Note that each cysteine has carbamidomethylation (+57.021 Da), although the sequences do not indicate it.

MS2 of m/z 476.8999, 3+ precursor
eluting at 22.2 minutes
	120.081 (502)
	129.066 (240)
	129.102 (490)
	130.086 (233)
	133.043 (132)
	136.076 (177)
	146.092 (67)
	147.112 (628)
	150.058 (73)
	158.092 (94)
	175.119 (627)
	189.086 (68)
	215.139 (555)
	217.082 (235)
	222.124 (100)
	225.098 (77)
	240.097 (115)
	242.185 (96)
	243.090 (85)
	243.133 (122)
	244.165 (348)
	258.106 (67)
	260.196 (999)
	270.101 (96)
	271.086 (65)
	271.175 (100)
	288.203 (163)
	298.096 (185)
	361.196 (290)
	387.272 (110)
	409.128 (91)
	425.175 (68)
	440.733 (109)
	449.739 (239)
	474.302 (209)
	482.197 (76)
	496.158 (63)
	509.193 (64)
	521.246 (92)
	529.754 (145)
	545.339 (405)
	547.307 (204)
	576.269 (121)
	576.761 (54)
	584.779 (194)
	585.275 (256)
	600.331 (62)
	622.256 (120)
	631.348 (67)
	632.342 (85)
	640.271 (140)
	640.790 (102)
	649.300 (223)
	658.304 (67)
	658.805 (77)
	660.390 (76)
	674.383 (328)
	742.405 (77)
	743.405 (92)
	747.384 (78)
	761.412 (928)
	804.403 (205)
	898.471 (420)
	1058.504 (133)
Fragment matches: 175.119: y(1) +R, 288.203: y(2) +L, 387.272: y(3) +V, 474.302: y(4) +S, 545.339: y(5) +A, 674.383: y(6) +E, 761.412: y(7) +S, 898.471: y(8) +H, 449.739: y(8)^2, 1058.504: y(9) +C, 529.754: y(9)^2, 658.304: y(11)^2 +EQ, 243.133: b(2) +LE, 158.092: y(1)-NH3, 271.175: y(2)-NH3, 743.405: y(7)-H2O, 440.733: y(8)-H2O^2, 521.246: y(9)-NH3^2, 584.779: y(10)-H2O^2, 585.275: y(10)-NH3^2, 649.300: y(11)-H2O^2, 215.139: a(2), 189.086: internal SE-CO, 217.082: internal SE, 225.098: internal HS, 240.097: internal EQ-H2O, 258.106: internal EQ, 270.101: internal CH-CO, 298.096: internal CH, 425.175: internal HSEA, 133.043: imm(C(cam)), 658.805: y(11)^2 M+1
Sequences that fit:
1) LEQCHSEASVLR [firm]
Error: -3.4 ppm
Share of listed intensity explained: 53%
Source protein: Acrosin-binding protein (Acrbp, Q3V140)
Position in protein: 379-390
Protein's organism: Mus musculus
Stretches of unproven order: none

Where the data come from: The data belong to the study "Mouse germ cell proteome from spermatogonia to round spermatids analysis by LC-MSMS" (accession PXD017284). Organism: Mus musculus. Sample conditions: material: male germ cells; time: round spermatids; fraction: fraction 1. Digestion was done with trypsin. These are HCD spectra acquired on Q Exactive HF.